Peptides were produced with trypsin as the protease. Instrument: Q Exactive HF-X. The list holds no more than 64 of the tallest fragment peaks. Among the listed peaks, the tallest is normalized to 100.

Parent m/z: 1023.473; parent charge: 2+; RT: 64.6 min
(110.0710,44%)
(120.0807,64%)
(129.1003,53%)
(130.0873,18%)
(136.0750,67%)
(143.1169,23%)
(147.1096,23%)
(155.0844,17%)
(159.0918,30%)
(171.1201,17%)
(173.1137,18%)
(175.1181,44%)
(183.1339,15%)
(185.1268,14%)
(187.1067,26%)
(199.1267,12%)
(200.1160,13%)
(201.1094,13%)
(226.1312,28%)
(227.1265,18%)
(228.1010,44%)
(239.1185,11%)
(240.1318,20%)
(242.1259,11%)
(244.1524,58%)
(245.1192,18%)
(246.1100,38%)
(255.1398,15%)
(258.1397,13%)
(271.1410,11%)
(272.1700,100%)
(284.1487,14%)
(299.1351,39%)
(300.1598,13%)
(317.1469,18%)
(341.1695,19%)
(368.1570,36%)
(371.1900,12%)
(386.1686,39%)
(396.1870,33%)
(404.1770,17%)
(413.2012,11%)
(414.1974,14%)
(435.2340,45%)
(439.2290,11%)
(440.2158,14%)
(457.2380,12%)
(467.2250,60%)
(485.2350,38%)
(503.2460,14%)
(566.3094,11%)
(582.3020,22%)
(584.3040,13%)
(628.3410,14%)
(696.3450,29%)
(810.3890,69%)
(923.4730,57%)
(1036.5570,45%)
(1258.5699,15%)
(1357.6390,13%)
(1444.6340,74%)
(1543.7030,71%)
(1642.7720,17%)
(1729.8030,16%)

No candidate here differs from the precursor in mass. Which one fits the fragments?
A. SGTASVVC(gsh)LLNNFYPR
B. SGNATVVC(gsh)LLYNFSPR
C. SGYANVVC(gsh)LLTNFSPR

Pick A, SGTASVVC(gsh)LLNNFYPR. Compare the matched b and y ions: 16 for A, 2 for B and 2 for C.

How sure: fairly high, 90%
Matched peaks:
120.08 imm F
136.08 imm Y
175.12 y1
187.11 internal SV
228.10 b3-H2O
246.11 b3
272.17 y2
299.14 b4-H2O
317.15 b4
386.17 b5-H2O
404.18 b5
435.23 y3
485.24 b6-H2O
503.25 b6
582.30 y4
584.30 b7-H2O
696.35 y5
810.39 y6
923.47 y7
1036.56 y8
1444.63 y9
1543.70 y10
1642.77 y11
1729.80 y12